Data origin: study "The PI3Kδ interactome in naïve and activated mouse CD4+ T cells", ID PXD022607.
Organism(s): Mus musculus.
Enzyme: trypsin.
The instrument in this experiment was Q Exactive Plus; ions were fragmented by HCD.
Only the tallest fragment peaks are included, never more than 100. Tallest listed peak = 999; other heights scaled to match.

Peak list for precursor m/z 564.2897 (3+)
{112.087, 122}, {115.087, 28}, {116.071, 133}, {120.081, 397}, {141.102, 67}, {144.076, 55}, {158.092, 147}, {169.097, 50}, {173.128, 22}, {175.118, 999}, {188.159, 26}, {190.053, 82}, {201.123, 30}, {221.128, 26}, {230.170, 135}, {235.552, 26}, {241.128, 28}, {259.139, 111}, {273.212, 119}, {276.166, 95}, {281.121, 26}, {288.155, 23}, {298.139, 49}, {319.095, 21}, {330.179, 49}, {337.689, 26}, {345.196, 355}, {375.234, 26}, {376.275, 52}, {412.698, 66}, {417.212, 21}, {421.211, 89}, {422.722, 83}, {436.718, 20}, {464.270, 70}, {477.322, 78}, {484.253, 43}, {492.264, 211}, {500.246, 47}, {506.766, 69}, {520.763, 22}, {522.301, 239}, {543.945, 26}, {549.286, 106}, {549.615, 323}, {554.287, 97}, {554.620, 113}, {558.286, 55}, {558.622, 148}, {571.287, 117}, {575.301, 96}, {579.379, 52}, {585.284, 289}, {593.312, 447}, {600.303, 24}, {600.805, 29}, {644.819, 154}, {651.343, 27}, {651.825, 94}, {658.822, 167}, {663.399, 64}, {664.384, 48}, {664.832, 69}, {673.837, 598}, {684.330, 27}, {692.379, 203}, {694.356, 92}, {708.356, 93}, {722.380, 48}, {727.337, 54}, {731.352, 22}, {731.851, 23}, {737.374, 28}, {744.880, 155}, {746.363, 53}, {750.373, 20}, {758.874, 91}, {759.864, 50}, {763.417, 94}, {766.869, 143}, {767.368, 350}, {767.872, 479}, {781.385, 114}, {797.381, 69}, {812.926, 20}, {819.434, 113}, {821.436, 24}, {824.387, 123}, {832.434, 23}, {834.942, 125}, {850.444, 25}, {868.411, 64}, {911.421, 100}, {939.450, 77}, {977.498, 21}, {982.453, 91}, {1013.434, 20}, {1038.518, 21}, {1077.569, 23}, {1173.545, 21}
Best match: unknown
Observed mass: 1689.847 Da